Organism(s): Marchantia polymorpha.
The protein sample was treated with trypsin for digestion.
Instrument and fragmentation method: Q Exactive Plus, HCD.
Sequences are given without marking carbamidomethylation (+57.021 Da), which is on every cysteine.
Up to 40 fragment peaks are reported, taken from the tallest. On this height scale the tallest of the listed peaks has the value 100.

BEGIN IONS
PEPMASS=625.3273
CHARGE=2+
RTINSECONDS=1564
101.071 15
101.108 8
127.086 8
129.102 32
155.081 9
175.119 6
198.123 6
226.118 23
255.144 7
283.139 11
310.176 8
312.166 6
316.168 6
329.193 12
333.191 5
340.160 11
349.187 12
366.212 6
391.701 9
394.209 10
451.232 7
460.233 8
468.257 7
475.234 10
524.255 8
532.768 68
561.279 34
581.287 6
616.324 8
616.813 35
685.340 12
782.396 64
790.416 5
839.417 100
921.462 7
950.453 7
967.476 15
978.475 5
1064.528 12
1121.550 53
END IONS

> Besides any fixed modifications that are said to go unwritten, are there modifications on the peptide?
No.

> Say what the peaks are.
175.119 → y1 +R
329.193 → y3 +GP
460.233 → y4 +M
685.340 → y6 +PQ
782.396 → y7 +P
391.701 → y7^2+
839.417 → y8 +G
967.476 → y9 +Q
1064.528 → y10 +P
532.768 → y10^2+
1121.550 → y11 +G
561.279 → y11^2+
468.257 → b5
790.416 → b8 +PPQ
921.462 → b9 +M
978.475 → b10 +G
255.144 → y2-NH3
312.166 → y3-NH3
950.453 → y9-NH3
524.255 → y10-NH3^2+
394.209 → b4-NH3
451.232 → b5-NH3
101.108 → a1
616.324 → p-H2O^2+
616.813 → p-NH3^2+
127.086 → int(GP-CO)
155.081 → int(GP)
198.123 → int(PQ-CO)
226.118 → int(PQ)
283.139 → int(GPQ)
340.160 → int(GPQG)
101.071 → immonium Q

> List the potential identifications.
#1 KGPQGPPQMGPR	0.99

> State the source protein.
Photosystem I reaction center subunit VI, chloroplastic (AXG93_1838s1400, A0A176WF41), residues 128 to 139.

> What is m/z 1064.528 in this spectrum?
Ion y10 is the peak at m/z 1064.528: the last 10 residues (PQGPPQMGPR), charge 1+.

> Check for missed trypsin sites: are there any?
The missed-cleavage count is 1, with no cut after K1.